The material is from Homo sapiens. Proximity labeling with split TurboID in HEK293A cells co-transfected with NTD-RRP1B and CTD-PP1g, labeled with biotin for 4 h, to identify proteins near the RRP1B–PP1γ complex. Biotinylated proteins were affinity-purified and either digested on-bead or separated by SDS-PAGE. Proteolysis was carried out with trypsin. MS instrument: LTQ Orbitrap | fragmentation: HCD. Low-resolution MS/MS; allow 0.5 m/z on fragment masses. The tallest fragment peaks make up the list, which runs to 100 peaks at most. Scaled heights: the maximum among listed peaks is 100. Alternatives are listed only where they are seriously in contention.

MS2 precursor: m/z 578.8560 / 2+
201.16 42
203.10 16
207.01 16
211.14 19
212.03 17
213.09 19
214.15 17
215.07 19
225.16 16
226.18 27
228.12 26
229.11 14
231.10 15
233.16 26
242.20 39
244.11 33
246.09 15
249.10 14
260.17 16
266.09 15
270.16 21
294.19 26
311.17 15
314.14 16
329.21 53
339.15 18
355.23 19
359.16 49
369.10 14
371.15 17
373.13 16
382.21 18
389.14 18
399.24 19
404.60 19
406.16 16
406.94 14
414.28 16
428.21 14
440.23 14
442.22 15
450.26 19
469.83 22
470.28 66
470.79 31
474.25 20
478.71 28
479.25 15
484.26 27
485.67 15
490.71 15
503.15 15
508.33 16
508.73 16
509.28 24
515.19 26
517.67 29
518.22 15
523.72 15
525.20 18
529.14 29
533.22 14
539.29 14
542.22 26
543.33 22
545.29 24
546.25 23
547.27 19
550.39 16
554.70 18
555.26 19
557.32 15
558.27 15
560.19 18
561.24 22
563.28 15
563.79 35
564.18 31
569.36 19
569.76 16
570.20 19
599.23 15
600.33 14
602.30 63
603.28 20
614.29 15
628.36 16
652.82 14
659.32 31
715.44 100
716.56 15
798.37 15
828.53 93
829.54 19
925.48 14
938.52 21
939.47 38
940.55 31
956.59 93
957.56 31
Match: TVQLIKDLAR (very high)
PTMs: none
Error: -0.1 ppm
Share of listed intensity explained: 30%
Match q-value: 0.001
Protein match: Histone lysine demethylase PHF8 (PHF8, Q9UPP1)
Protein positions: 462-471
Species: Homo sapiens
Precursor neutral mass: 1155.697 Da
Order not fixed by the main ion series: T1-V2, A9-R10
Fragment annotation: 246.09 -> y(2) +AR; 359.16 -> y(3) +L; 474.25 -> y(4) +D; 602.30 -> y(5) +K; 715.44 -> y(6) +I; 828.53 -> y(7) +L; 956.59 -> y(8) +Q; 201.16 -> b(2) +TV; 329.21 -> b(3) +Q; 442.22 -> b(4) +L; 555.26 -> b(5) +I; 228.12 -> y(2)-H2O; 311.17 -> b(3)-H2O; 414.28 -> a(4); 569.76 -> parent-H2O^2; 603.28 -> y(5) iso1; 716.56 -> y(6) iso1; 829.54 -> y(7) iso1; 957.56 -> y(8) iso1